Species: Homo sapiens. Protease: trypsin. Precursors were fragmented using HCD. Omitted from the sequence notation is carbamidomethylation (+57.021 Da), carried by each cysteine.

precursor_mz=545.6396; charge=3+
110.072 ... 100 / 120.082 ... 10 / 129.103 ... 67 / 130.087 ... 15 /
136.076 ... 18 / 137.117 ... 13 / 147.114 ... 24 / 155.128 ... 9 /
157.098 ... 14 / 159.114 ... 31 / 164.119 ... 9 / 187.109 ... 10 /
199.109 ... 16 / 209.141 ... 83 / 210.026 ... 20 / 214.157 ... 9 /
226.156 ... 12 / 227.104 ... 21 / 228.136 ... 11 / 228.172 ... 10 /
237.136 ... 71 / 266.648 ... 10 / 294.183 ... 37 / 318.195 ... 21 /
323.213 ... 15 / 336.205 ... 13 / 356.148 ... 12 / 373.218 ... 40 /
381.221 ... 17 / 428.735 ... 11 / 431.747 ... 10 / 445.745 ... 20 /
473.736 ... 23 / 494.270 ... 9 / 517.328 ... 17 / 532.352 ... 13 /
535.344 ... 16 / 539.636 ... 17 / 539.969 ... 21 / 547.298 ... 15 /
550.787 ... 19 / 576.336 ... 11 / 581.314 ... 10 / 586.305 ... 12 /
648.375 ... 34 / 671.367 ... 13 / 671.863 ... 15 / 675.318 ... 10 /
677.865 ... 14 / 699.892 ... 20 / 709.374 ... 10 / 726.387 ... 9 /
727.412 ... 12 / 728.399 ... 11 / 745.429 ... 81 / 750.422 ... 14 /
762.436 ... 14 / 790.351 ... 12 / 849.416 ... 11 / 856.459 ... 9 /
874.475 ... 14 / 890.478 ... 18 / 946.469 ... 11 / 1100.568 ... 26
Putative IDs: {"HVVKAPEEPPKEFK": "secure, 99%"}
Modified residues: none
Molecular formula: C76H119N19O21
Theoretical neutral mass: 1633.8828 Da
Precursor error: +8.7 ppm
Intensity explained: 73%
Bond coverage: 9 of 13
From protein: UPF0690 protein C1orf52 (C1orf52, Q8N6N3)
Observed mass: 1633.897 Da
Order not fixed by the main ion series: H1-V2, P6-E7, P10-E12
Explained peaks: 110.072 immonium H; 120.082 immonium F; 129.103 y1-H2O; 130.087 y1-NH3; 147.114 y1; 199.109 PE-CO internal; 209.141 a2; 226.156 PK internal; 227.104 PE internal; 228.172 VK internal; 237.136 b2; 294.183 y2; 318.195 b3-H2O; 336.205 b3; 356.148 PEE internal; 373.218 y6^2; 381.221 b7^2; 428.735 y7-H2O^2; 445.745 b8^2; 494.270 b9^2; 517.328 b5-H2O; 535.344 b5; 539.636 precursor-H2O^3; 539.969 precursor-H2O^3 iso1; 550.787 y9^2; 586.305 y10^2; 648.375 y5; 671.367 b12^2; 671.863 b12^2 iso1; 699.892 y12^2; 727.412 y6-H2O; 728.399 y6-NH3; 745.429 y6; 856.459 y7-H2O; 874.475 y7; 890.478 b8; 1100.568 y9